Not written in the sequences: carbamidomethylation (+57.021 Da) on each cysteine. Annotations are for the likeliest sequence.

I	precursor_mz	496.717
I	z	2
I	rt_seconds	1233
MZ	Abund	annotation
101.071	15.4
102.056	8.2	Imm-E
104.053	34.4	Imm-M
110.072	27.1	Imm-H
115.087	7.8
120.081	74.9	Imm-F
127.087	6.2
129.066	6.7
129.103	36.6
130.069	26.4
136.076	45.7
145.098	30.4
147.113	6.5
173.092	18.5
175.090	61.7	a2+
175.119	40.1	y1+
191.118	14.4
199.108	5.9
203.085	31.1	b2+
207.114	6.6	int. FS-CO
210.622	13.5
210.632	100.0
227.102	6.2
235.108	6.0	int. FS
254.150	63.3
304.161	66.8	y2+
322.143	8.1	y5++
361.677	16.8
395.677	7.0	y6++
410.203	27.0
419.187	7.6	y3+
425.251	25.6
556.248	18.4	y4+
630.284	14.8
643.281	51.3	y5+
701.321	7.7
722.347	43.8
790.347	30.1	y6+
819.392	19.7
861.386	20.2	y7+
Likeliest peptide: MAFSHDER, 99%
Modified residues: none
Formula: C41H61N13O14S
Backbone bonds with an ion: 7 of 7
Precursor neutral mass: 991.419 Da

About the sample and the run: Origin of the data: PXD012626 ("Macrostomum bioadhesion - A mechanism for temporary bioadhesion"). Sample: Macrostomum lignano. Sample conditions: strain: DV1; material: tail tissue; extract: deglycosylated. The proteins were cleaved with trypsin. The spectra come from Q Exactive, and fragmentation was by HCD.